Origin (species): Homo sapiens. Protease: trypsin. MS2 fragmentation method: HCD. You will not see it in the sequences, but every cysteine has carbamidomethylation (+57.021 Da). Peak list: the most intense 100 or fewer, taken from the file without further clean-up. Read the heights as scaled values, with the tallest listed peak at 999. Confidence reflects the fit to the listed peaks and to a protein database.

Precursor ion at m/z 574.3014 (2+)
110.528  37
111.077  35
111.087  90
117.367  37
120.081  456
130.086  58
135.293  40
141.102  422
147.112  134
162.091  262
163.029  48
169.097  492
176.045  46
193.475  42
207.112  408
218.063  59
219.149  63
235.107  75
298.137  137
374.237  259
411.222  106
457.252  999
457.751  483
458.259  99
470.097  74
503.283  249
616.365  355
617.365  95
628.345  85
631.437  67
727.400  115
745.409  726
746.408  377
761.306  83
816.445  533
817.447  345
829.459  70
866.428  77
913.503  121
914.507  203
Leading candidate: FSPAEIENIK
Chance of being right: 99%
Modifications: none | Formula: C52H82N12O17 | Monoisotopic mass: 1146.5921 Da | Precursor error: -3.3 ppm | Share of listed intensity explained: 82% | Cleavages seen: 7 of 9 | Species: Homo sapiens | Precursor neutral mass: 1146.588 Da | Stretches of unproven order: F1-S2, N8-I9
Peak identities: [(457.252, "y8^2"), (745.409, "y6"), (816.445, "y7"), (169.097, "int. PA"), (457.751, "y8^2 M+1"), (120.081, "immonium F"), (141.102, "int. PA-CO"), (207.112, "a2"), (746.408, "y6 M+1"), (616.365, "y5"), (817.447, "y7 M+1"), (374.237, "y3"), (503.283, "y4"), (298.137, "int. PAE"), (147.112, "y1"), (913.503, "y8"), (727.400, "y6-H2O"), (411.222, "int. PAEI"), (617.365, "y5 M+1"), (235.107, "b2"), (130.086, "y1-NH3")]